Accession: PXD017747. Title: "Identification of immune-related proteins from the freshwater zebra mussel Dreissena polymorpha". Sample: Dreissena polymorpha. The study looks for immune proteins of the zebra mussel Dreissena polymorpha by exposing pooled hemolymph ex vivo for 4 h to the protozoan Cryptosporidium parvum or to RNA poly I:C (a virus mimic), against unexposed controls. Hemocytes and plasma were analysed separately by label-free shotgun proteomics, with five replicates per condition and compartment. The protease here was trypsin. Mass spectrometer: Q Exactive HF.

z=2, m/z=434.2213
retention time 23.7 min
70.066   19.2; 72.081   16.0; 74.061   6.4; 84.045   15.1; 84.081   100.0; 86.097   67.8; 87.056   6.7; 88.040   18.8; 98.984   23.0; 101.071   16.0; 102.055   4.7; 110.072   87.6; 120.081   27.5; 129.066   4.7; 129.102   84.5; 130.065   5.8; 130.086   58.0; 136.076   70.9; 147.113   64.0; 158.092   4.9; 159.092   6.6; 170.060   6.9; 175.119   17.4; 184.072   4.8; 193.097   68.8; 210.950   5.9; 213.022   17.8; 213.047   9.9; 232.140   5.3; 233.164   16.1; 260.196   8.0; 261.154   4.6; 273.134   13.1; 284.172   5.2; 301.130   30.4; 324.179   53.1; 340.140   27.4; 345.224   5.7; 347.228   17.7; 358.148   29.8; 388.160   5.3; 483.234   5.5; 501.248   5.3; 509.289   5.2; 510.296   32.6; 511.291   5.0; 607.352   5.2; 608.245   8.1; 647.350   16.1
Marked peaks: 147.11 y1+, 260.20 y2+, 347.23 y3+, 510.30 y4+, 647.35 y5+, 324.18 y5++, 358.15 b3+, 608.25 b5+, 129.10 y1-H2O+, 130.09 y1-NH3+, 340.14 b3-H2O+, 193.10 a2+, 273.13 internal YH-CO, 301.13 internal YH, 388.16 internal HYS, 501.25 internal HYSL, 84.08 K-NH3 immonium, 86.10 L/I immonium, 110.07 H immonium, 136.08 Y immonium
Candidate: GYHYSLK
Assignment confidence: secure, 98%
Modified residues: none; Elemental formula: C41H58N10O11; Bond coverage: 5 of 6; Residues the ladder does not order: G1-Y2